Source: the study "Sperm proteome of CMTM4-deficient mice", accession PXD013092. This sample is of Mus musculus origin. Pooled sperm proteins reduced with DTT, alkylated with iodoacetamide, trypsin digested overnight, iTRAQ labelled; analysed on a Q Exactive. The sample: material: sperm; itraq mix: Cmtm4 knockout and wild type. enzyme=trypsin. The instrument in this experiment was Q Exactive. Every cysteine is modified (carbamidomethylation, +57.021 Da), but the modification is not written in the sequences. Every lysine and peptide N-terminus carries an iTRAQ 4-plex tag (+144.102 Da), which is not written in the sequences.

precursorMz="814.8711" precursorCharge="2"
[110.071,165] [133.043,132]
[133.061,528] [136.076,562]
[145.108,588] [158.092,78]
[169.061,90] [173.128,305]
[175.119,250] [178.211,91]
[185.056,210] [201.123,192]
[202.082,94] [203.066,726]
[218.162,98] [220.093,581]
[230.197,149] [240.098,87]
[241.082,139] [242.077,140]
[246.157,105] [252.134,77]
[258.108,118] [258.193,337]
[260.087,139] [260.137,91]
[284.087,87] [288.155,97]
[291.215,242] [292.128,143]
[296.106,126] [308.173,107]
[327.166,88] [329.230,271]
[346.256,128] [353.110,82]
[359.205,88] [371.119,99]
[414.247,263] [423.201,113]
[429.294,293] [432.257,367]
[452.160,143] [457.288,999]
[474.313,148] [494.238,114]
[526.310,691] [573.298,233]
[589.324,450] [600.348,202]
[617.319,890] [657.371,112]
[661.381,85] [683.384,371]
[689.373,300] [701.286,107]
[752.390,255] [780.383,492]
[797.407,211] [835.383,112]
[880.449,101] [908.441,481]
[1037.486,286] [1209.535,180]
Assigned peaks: {"133.061": "y1", "220.093": "y2", "258.193": "b1", "329.230": "b2", "457.288": "b3", "617.319": "b4", "780.383": "b5", "908.441": "b6", "1037.486": "b7", "1209.535": "b9", "202.082": "y2-H2O", "203.066": "y2-NH3", "230.197": "a1", "429.294": "a3", "589.324": "a4", "752.390": "a5", "880.449": "a6", "173.128": "internal-SL-CO", "201.123": "internal-SL", "240.098": "internal-QE-H2O", "242.077": "internal-GDS-H2O", "258.108": "internal-QE", "260.087": "internal-GDS", "288.155": "internal-SLS", "292.128": "internal-YQ", "452.160": "internal-QCY", "133.043": "immonium C(cam)", "136.076": "immonium Y", "145.108": "cleaved tag"}
Sequence: LAQCYQEGDSLSN, 99%
Molecular formula: C64[13C]3H105N18[15N]O26S
Calculated monoisotopic mass: 1627.7270 Da
Mass error: +0.4 ppm
Bonds covered: 10 of 12
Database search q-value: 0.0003
Organism: Mus musculus
Stretches of unproven order: G8-D9, S10-L11